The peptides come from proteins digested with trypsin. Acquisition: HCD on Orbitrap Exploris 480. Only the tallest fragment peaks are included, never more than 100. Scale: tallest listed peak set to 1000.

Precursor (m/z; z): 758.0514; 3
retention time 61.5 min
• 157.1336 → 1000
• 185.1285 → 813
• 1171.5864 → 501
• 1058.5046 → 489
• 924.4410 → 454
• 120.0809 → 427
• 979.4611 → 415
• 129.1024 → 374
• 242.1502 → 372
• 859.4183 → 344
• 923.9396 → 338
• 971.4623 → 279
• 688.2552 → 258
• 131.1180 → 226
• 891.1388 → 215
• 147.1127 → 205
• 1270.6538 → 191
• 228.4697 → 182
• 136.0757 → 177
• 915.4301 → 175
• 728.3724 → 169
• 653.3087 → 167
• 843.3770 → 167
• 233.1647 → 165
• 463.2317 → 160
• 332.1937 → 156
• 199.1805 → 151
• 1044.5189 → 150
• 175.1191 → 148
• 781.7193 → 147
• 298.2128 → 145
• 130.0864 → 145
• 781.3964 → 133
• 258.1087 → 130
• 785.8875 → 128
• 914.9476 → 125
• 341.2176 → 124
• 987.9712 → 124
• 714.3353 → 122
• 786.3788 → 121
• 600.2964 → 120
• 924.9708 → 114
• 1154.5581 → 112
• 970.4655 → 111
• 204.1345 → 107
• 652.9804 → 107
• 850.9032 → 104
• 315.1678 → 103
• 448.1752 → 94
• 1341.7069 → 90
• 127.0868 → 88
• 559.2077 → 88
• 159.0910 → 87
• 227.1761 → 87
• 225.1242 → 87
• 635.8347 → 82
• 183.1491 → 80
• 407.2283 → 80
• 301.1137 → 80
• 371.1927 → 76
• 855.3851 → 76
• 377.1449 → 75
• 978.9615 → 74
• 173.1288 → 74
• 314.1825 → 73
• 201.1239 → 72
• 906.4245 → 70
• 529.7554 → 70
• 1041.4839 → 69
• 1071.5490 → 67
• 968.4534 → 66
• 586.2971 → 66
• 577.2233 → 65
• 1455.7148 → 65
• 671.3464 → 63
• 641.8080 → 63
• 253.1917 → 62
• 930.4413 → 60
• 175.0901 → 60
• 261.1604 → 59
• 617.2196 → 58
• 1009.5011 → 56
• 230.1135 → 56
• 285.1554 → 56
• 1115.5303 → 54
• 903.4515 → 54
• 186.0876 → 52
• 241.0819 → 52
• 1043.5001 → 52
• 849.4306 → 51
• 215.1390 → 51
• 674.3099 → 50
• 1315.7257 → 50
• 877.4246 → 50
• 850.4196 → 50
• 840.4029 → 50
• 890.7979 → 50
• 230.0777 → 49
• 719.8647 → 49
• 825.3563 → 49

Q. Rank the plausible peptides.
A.
1. ALLQEFDNAVLSKENHMQGK: 0.99

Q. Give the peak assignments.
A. 120.0809 immonium F, 129.1024 y1-H2O, 130.0864 y1-NH3, 147.1127 y1, 157.1336 a2, 173.1288 internal LS-CO, 185.1285 b2, 186.0876 internal NA, 199.1805 internal LL-CO, 201.1239 internal LS, 204.1345 y2, 227.1761 internal LL, 230.0777 internal DN, 230.1135 internal QE-CO, 242.1502 internal LQ, 258.1087 internal QE, 285.1554 internal NAV, 298.2128 b3, 301.1137 internal DNA, 314.1825 y3-H2O, 315.1678 y3-NH3, 332.1937 y3, 371.1927 internal LQE, 377.1449 internal FDN, 463.2317 y4, 529.7554 y9 2+, 586.2971 y10 2+, 600.2964 y5, 635.8347 y11 2+, 671.3464 y12 2+, 714.3353 y6, 719.8647 y13-NH3 2+, 728.3724 y13 2+, 785.8875 y14 2+, 843.3770 y7, 850.4196 y15-H2O 2+, 850.9032 y15-NH3 2+, 859.4183 y15 2+, 915.4301 y16-NH3 2+, 923.9396 y16 2+, 924.4410 y16 2+ 13C, 971.4623 y8, 978.9615 y17-H2O 2+, 979.4611 y17-NH3 2+, 987.9712 y17 2+, 1041.4839 y9-NH3, 1044.5189 y18 2+, 1058.5046 y9, 1154.5581 y10-NH3, 1171.5864 y10, 1270.6538 y11, 1341.7069 y12

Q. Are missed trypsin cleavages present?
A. It contains 1, located after K13.

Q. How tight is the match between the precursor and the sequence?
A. That is an error of +0.3 ppm, since the calculated m/z is 758.0512.